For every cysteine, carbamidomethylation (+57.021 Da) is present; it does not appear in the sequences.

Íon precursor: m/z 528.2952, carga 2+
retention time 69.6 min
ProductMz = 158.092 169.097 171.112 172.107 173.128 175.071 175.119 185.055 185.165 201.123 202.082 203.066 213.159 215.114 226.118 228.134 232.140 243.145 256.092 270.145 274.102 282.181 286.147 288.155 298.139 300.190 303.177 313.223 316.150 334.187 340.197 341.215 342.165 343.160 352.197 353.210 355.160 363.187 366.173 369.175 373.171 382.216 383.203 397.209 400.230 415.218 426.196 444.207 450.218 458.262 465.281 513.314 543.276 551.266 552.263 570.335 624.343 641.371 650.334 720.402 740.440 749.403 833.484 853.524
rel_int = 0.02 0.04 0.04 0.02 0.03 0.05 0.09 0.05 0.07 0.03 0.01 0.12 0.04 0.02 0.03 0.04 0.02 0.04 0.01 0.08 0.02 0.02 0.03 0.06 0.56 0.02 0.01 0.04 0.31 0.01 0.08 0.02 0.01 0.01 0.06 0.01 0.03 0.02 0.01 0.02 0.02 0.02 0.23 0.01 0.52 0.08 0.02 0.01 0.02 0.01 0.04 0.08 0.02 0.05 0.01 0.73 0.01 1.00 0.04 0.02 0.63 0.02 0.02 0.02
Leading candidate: DSIVAGIPAGR - almost certain
PTMs: none | Matched intensity: 86% | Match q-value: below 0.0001 | Protein: Acetoacetyl-CoA reductase (phbB, Q5LXA9) | Taxon: Ruegeria pomeroyi | Residues whose order the peaks leave open: D1-S2
Assignments: 158.092 = y1-17, 169.097 = internal PA, 171.112 = internal VA, 173.128 = internal SI-28, 175.071 = a2, 175.119 = y1, 185.055 = b2-18, 185.165 = internal IV-28, 201.123 = internal SI, 203.066 = b2, 213.159 = internal IV, 215.114 = y2-17, 226.118 = internal PAG, 228.134 = internal VAG, 232.140 = y2, 282.181 = internal IPA, 286.147 = y3-17, 288.155 = a3, 298.139 = b3-18, 300.190 = internal SIV, 303.177 = y3, 316.150 = b3, 341.215 = internal IVAG, 382.216 = y4-18, 383.203 = y4-17, 397.209 = b4-18, 400.230 = y4, 415.218 = b4, 513.314 = y5, 543.276 = b6, 570.335 = y6, 624.343 = y7-17, 641.371 = y7, 740.440 = y8, 853.524 = y9
Probably mixed in: ITHIPTGIVVTSSEK/3 at m/z 527.97, with 352.197 = b3, 363.187 = y3, 450.218 = y4, 465.281 = b4, 551.266 = y5, 650.334 = y6, 720.402 = b7, 749.403 = y7, 833.484 = b8

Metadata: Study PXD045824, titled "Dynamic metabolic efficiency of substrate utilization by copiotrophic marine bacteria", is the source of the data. The study covers Alteromonas macleodii and Ruegeria pomeroyi DSS-3. The sample: strain: DSS-3; material: cells; medium: acetate. Protease used: trypsin. Instrument = Orbitrap Fusion.